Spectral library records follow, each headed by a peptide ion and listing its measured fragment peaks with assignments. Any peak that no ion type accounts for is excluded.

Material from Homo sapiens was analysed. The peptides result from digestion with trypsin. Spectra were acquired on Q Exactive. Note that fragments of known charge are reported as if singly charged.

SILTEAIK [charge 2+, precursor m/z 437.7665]
147.112 6 y1
173.128 100 a2
197.127 3 internal LT-H2O
201.086 2 internal EA
201.122 30 b2
215.138 7 internal LT
231.096 3 internal TE
260.196 6 y2
302.133 10 internal TEA
326.170 3 internal LTE-H2O
331.233 8 y3
344.180 4 internal LTE
415.217 21 internal LTEA
442.268 3 y4-H2O
460.275 6 y4
561.323 26 y5
656.399 4 y6-H2O
674.405 93 y6
Chance of being right: 99%

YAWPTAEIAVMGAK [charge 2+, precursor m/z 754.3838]
147.112 2 y1
159.091 70 immonium W
171.112 3 internal AV
207.112 8 a2
235.107 7 b2
275.171 3 y3
399.185 2 internal PTAE
406.211 6 y4
421.186 3 b3
505.281 5 y5
576.318 6 y6
583.309 7 internal PTAEIA
689.401 3 y7
745.385 3 precursor-H2O^2
818.452 5 y8
889.466 11 y9
990.530 8 y10
1069.569 2 y11-H2O
1087.580 100 y11
1273.663 11 y12
Chance of being right: 99%